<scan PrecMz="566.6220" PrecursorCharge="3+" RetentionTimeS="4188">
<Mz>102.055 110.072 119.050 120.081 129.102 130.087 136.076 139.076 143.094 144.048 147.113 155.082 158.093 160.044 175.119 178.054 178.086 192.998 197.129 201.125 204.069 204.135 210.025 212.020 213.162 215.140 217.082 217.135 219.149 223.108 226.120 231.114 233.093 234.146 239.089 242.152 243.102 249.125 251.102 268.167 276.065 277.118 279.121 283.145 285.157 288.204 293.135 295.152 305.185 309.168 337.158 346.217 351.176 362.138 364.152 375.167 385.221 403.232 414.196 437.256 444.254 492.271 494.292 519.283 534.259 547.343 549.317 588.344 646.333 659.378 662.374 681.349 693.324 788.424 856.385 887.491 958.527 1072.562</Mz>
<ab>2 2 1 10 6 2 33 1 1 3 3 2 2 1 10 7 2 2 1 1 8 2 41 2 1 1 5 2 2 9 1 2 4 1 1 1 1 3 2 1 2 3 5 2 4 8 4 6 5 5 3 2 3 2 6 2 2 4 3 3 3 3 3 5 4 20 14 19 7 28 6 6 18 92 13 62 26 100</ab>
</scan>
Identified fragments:
175.12  y1+
403.23  y3+
588.34  y5+
659.38  y6+
788.42  y7+
887.49  y8+
444.25  y8++
958.53  y9+
1072.56  y10+
251.10  b2+
158.09  y1-NH3+
385.22  y3-H2O+
233.09  b2-H2O+
362.14  b3-H2O+
223.11  a2+
217.08  int SE
249.13  int EF-CO
277.12  int EF
285.16  int VNA
364.15  int SEF
414.20  int NAVE
102.06  E immonium
120.08  F immonium
136.08  Y immonium
Proposed peptides: {"YSEFVNAVEAGKVER": 0.99}
PTMs: none
Calculated mass: 1696.8420 Da
Explained intensity: 63%
Bond coverage: 9 of 14
From protein: AAA+ ATPase domain-containing protein (CHLRE_12g485800v5, A8IL08)
Residues: 133-147
Protein's organism: Chlamydomonas reinhardtii
Residues whose order the peaks leave open: Y1-S2, E3-V5, G11-K12, V13-E14

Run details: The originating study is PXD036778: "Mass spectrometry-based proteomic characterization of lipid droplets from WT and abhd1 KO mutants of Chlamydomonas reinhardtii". organism=Chlamydomonas reinhardtii. The sample: material: isolated lipid droplets; treatment: nitrogen starvation; genotype: wild type. The protease here was trypsin. Acquired on Q Exactive HF.